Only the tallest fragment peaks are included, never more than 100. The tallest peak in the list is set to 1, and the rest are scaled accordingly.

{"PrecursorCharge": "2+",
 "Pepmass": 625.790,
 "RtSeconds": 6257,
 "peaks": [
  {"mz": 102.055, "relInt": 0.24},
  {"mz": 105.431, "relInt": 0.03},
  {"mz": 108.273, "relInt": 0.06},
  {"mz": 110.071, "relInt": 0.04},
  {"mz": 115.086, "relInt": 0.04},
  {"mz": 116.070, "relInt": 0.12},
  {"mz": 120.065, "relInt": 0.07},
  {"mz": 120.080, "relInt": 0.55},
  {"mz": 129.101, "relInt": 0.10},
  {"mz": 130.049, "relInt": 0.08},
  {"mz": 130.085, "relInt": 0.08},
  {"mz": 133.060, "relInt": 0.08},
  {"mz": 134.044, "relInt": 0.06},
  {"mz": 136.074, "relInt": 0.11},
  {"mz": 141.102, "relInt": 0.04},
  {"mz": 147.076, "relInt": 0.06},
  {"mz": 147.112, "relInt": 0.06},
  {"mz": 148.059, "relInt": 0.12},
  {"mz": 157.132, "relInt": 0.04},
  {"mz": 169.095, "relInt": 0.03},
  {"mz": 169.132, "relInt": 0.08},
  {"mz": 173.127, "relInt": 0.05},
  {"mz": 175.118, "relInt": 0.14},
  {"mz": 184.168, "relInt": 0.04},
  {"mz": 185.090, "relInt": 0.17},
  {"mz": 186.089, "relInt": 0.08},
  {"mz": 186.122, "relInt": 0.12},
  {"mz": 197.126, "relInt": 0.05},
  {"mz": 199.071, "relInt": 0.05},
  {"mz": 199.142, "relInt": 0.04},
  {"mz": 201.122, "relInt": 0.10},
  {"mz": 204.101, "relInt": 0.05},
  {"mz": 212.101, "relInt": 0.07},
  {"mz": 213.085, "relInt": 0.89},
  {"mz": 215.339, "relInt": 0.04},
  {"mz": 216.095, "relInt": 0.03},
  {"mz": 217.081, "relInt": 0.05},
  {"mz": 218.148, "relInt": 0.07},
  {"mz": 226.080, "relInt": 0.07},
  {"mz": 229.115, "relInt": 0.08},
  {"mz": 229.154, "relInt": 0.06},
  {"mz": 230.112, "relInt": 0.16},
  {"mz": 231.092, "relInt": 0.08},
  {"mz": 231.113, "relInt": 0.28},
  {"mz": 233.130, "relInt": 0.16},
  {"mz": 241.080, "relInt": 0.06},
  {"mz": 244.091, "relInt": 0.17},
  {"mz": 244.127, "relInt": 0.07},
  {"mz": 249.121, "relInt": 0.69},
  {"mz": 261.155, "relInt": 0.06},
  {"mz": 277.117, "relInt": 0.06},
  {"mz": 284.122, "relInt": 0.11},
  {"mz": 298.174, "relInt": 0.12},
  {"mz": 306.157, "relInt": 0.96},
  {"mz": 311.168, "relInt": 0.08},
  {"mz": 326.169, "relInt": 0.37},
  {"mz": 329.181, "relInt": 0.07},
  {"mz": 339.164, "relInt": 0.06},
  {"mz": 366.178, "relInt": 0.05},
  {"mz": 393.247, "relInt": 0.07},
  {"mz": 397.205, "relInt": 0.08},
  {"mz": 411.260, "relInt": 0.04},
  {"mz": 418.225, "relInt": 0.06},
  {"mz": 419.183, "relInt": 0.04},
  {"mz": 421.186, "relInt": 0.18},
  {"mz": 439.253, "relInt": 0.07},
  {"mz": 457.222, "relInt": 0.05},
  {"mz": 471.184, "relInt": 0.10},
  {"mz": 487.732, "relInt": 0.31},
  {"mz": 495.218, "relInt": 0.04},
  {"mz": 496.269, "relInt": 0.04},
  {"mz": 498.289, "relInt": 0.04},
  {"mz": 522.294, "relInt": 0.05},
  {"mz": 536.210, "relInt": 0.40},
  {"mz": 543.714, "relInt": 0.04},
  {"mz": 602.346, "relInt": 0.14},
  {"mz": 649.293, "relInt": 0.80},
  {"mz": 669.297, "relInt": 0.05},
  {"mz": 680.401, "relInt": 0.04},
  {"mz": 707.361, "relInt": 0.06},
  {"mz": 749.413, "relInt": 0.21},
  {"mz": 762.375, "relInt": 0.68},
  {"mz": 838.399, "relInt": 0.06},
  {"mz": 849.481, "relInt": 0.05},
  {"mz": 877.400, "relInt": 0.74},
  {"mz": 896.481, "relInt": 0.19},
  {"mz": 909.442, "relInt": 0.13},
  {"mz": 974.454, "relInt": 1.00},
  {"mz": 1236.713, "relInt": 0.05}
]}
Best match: EFPDIIDDMR, firm
Explained intensity: 62%; Backbone bonds with an ion: 8 of 9; Protein: ATP synthase subunit F (GXM18_13065, A0ABX6JBW7); Protein positions: 57-66; Organism: Blautia producta; Precursor neutral mass: 1249.565 Da
What each peak is: 175.12 -> y1; 306.16 -> y2; 421.19 -> y3; 536.21 -> y4; 649.29 -> y5; 762.38 -> y6; 877.40 -> y7; 974.45 -> y8; 487.73 -> y8++; 277.12 -> b2; 471.18 -> b4-H2O; 102.06 -> a1; 249.12 -> a2; 185.09 -> PD-CO internal; 201.12 -> DI-CO internal; 213.09 -> PD internal; 229.12 -> DI internal; 326.17 -> PDI internal; 439.25 -> PDII internal; 120.08 -> immonium F

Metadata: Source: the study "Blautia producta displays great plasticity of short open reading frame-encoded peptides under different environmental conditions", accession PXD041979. The origin of the sample is Blautia producta ATCC 27340 = DSM 2950. enzyme=trypsin. Fragmentation: HCD.